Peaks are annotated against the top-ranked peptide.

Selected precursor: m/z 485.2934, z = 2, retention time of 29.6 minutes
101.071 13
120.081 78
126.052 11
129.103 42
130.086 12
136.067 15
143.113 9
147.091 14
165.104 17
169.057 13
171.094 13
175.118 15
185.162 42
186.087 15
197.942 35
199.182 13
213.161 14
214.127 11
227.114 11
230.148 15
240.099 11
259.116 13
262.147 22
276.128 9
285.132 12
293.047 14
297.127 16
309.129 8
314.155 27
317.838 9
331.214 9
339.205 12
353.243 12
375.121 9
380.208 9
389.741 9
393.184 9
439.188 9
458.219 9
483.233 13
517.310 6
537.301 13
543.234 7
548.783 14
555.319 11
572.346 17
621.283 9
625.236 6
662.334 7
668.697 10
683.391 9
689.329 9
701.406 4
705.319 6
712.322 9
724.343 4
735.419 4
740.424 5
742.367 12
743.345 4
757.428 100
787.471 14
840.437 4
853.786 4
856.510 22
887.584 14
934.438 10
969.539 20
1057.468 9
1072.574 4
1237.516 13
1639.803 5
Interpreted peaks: 175.12 = y1 | 331.21 = y3 | 572.35 = y5 | 757.43 = y7 | 856.51 = y8 | 213.16 = b2 | 555.32 = y5-NH3 | 683.39 = y6-NH3 | 185.16 = a2 | 101.07 = immonium Q
Candidates, best first:
1. IVGQQLGVR - very high
Modifications: none | Elemental formula: C42H76N14O12 | Monoisotopic mass: 968.5767 Da | Precursor mass error: -4.6 ppm | Share of listed intensity explained: 25% | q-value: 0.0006 | Protein match: Ribosome-binding factor A (rbfA, Q8NP41) | Organism: Corynebacterium glutamicum

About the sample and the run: The sample originates from Corynebacterium glutamicum ATCC 13032. Proteolysis was carried out with trypsin. The mass spectrometer used for acquisition was TripleTOF 6600.